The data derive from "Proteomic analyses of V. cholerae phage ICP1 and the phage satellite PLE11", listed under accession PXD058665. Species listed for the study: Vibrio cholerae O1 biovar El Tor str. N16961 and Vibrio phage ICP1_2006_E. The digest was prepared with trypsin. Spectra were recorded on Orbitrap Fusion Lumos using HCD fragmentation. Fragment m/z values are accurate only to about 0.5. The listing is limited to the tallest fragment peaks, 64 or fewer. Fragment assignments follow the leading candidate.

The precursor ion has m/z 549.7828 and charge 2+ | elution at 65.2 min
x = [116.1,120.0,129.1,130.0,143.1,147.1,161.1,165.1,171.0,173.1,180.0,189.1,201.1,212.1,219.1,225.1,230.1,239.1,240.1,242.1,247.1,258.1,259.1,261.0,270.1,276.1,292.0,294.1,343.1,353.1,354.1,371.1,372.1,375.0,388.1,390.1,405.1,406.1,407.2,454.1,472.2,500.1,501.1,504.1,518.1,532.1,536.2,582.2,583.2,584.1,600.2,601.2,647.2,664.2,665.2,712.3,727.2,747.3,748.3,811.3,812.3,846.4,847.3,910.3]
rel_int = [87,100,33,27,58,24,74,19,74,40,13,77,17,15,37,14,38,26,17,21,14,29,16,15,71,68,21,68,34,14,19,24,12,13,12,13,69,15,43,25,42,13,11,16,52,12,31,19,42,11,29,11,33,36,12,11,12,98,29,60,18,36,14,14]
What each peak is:
ion	m/z
y1	147.1
y2	294.1
y3	407.2
y4	536.2
y5	664.2
y6	811.3
y7	910.3
b2	189.1
y1-H2O	129.1
y2-H2O	276.1
b2-H2O	171.0
b3-H2O	270.1
a2	161.1
F immonium	120.0
y5 isotope	665.2
y6 isotope	812.3
Likeliest peptide: STVFQELM[+15.9949]K
Conf.: high, 99%
Theoretical neutral mass: 1097.5427 Da
Precursor error: +7.6 ppm
Backbone bonds with an ion: 7 of 8
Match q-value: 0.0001
Protein match: Uncharacterized protein ORF124 (ORF124, F1D1E7)
Measured neutral mass: 1097.551 Da
Stretches of unproven order: S1-T2